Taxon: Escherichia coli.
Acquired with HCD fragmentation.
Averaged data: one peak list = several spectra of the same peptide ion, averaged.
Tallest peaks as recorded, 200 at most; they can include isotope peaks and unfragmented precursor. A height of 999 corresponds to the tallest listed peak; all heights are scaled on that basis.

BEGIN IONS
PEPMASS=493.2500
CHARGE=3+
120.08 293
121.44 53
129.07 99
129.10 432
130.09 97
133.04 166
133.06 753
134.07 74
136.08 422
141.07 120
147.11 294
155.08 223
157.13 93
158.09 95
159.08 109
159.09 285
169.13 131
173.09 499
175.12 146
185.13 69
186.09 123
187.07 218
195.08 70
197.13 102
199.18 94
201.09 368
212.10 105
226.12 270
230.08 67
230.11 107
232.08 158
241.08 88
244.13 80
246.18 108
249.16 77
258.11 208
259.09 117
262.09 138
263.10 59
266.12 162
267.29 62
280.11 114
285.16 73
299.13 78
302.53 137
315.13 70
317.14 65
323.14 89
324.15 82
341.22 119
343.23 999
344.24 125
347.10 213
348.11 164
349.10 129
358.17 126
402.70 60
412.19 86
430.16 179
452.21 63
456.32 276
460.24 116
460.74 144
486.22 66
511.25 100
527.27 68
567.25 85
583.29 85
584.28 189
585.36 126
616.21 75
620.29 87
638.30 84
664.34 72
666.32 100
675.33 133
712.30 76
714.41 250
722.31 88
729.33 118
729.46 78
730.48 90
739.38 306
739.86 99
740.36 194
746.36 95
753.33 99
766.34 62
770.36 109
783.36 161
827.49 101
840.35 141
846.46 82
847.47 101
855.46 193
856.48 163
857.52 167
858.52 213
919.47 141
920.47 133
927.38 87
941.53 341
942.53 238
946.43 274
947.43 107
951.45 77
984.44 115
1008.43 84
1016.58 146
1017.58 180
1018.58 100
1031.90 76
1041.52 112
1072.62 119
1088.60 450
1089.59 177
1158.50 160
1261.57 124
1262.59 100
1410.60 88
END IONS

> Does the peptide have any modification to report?
The answer is yes: carbamidomethylation on C4.

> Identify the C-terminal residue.
Residue: lysine (K).

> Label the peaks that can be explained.
343.23 is y3 | 1088.60 is y9 | 129.10 is y1-H2O | 941.53 is y8 | 739.38 is parent++ | 147.11 is y1 | 120.08 is immonium F | 456.32 is y4 | 714.41 is y6 | 942.53 is y8 13C | 1089.59 is y9 13C | 133.04 is immonium C(cam) | 585.36 is y5 | 344.24 is y3 13C | 246.18 is y2 | 230.11 is b3 | 212.10 is b3-H2O | 827.49 is y7 | 129.07 is b2 | 130.09 is y1-NH3 | 486.22 is int. NLEE

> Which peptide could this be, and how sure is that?
1) GATC[Carbamidomethyl]FNLEELPVK, confident

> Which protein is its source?
Deoxyribose operon repressor (deoR, P0ACK5), residues 181 to 193.

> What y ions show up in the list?
y1, y2, y3, y4, y5, y6, y7, y8 and y9.